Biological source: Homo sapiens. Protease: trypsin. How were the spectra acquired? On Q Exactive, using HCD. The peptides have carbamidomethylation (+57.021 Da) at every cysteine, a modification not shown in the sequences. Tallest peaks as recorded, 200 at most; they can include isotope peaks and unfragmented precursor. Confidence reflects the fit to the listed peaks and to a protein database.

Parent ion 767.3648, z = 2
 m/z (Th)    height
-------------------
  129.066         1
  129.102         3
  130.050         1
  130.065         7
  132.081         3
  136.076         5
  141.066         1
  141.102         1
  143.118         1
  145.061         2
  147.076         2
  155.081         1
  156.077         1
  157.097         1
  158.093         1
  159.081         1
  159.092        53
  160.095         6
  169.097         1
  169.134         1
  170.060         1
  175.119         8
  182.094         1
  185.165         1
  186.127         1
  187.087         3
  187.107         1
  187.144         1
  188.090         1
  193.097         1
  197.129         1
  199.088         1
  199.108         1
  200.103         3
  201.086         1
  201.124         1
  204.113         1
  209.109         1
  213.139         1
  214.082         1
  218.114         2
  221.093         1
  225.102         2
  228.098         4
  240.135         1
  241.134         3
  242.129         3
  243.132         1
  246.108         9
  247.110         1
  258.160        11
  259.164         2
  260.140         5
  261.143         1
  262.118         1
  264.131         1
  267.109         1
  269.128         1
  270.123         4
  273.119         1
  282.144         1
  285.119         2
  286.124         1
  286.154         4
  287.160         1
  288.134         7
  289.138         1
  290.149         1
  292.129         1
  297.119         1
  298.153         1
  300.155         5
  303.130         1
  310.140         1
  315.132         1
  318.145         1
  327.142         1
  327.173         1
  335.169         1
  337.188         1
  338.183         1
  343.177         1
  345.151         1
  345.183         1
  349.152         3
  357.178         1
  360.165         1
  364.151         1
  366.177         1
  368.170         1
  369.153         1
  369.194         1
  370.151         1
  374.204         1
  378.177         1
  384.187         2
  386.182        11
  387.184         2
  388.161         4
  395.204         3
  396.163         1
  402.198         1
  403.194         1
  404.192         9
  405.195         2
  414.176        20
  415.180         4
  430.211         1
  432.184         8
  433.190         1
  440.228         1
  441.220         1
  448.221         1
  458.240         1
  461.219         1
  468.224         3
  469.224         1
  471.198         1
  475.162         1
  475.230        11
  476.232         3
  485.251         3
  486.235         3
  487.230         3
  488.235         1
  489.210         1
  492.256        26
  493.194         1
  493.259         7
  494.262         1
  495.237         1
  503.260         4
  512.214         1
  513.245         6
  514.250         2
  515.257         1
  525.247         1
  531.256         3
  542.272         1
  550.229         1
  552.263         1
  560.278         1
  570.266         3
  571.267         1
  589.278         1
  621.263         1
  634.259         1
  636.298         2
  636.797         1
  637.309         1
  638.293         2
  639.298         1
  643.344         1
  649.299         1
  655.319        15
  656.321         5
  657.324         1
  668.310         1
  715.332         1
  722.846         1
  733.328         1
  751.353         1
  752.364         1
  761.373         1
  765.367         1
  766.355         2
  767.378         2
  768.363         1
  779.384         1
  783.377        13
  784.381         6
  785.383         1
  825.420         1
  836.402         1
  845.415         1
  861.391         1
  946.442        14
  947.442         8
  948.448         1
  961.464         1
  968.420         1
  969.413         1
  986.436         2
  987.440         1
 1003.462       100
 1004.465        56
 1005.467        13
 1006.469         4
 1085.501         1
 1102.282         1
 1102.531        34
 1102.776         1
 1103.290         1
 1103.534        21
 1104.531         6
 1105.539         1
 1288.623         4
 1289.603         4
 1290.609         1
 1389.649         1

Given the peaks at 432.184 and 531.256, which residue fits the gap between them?
The separation is 99.072, consistent with valine (V) at residue mass 99.068.

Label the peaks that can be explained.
[(175.119, "y1 +R"), (338.183, "y2 +Y"), (395.204, "y3 +G"), (492.256, "y4 +P"), (655.319, "y5 +Y"), (783.377, "y6 +Q"), (946.442, "y7 +Y"), (1003.462, "y8 +G"), (1102.531, "y9 +V"), (1389.649, "y11 +TW"), (145.061, "b2 +SG"), (246.108, "b3 +T"), (432.184, "b4 +W"), (531.256, "b5 +V"), (158.093, "y1-NH3"), (378.177, "y3-NH3"), (475.230, "y4-NH3"), (638.293, "y5-NH3"), (986.436, "y8-NH3"), (1085.501, "y9-NH3"), (636.298, "y10-NH3 2+"), (715.332, "y12-NH3 2+"), (228.098, "b3-H2O"), (414.176, "b4-H2O"), (513.245, "b5-H2O"), (570.266, "b6-H2O"), (733.328, "b7-H2O"), (861.391, "b8-H2O"), (218.114, "a3"), (404.192, "a4"), (503.260, "a5"), (129.102, "internal VG-CO"), (155.081, "internal PG"), (157.097, "internal VG"), (193.097, "internal GY-CO"), (221.093, "internal GY"), (258.160, "internal WV-CO"), (260.140, "internal TW-CO"), (270.123, "internal TW-H2O"), (286.154, "internal WV"), (288.134, "internal TW"), (292.129, "internal YQ"), (318.145, "internal YPG"), (343.177, "internal WVG"), (349.152, "internal GYQ"), (448.221, "internal VGYQ"), (512.214, "internal GYQY"), (136.076, "immonium Y"), (159.092, "immonium W"), (160.095, "immonium W M+1"), (247.110, "b3 M+1"), (259.164, "internal WV-CO M+1"), (261.143, "internal TW-CO M+1"), (287.160, "internal WV M+1"), (289.138, "internal TW M+1"), (405.195, "a4 M+1"), (415.180, "b4-H2O M+1"), (433.190, "b4 M+1"), (476.232, "y4-NH3 M+1"), (493.259, "y4 M+1"), (494.262, "y4 M+2"), (514.250, "b5-H2O M+1"), (515.257, "b5-H2O M+2"), (571.267, "b6-H2O M+1"), (636.797, "y10-NH3 2+ M+1"), (639.298, "y5-NH3 M+1"), (656.321, "y5 M+1"), (657.324, "y5 M+2"), (784.381, "y6 M+1"), (785.383, "y6 M+2"), (947.442, "y7 M+1"), (948.448, "y7 M+2"), (987.440, "y8-NH3 M+1"), (1004.465, "y8 M+1"), (1005.467, "y8 M+2"), (1006.469, "y8 M+3"), (1103.534, "y9 M+1"), (1104.531, "y9 M+2"), (1105.539, "y9 M+3")]

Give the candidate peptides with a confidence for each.
SGTWVGYQYPGYR [99%]

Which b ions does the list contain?
b2, b3, b4 and b5.

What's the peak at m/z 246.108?
For m/z 246.108, the assignment is b3: the first 3 residues (SGT), charge 1+.